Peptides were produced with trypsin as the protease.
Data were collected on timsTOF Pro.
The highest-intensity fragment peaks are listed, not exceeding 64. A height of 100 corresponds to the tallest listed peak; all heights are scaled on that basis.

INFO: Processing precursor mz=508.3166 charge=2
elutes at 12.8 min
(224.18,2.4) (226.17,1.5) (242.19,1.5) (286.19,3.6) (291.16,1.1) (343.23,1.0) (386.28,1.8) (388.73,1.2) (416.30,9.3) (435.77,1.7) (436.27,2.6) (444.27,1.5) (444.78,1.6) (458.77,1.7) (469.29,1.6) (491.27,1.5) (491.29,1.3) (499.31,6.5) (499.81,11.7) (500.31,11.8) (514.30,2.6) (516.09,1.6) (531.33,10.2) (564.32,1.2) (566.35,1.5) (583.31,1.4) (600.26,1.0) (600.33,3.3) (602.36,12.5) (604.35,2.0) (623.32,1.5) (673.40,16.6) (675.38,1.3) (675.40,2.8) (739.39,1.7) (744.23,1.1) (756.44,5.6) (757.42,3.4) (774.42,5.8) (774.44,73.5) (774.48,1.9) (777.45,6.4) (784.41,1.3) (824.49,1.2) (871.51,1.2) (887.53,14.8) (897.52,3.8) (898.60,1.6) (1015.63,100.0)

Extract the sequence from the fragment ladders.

Neutral precursor mass: 1014.619 Da, from m/z 508.3166 at charge 2+.

Series: y; read from: C-terminus; start: water plus a proton (19.018):
y ion 416.30: +397.28 = an unassigned stretch
y ion 531.33: +115.03 = D
y ion 602.36: +71.03 = A
y ion 673.40: +71.04 = A
y ion 774.44: +101.04 = T
y ion 887.53: +113.09 = L/I
Gap between the last y ion and the whole peptide (MH+): 128.10 = K

b ions: N-terminus first, starting mass one proton (1.007):
b2 242.19: +241.18 = a gap that fits K + L/I (order open)
b3 343.23: +101.04 = T
b ion 600.33: +257.10 = a gap that fits A + W, or C(+57.02) + P, or E + Q (order open)
The whole peptide (MH+ - H2O) lies 397.29 above the last b ion, matching an unassigned stretch

So far the sequence reads KLTAAD[397.28], with masses in place of the unread parts. I and L are not distinguished.

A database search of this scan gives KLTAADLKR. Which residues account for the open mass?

The gap of 397.28 is LKR, calculated 397.280.
Whole peptide: calculated 1014.619 Da, measured 1014.619.

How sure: 0.99
Fragment matches: y3+ 416.30, y4+ 531.33, y5+ 602.36, y6+ 673.40, y7+ 774.44, y8+ 887.53, y8++ 444.27, b2+ 242.19, b3+ 343.23, b6+ 600.33, y2-NH3+ 286.19, y4-NH3+ 514.30, y7-H2O+ 756.44, y7-NH3+ 757.42, b2-H2O+ 224.18, b6-NH3+ 583.31, b8-NH3+ 824.49, parent-H2O++ 499.31, parent-NH3++ 499.81, parent+ 1015.63, parent-NH3++ isotope 500.31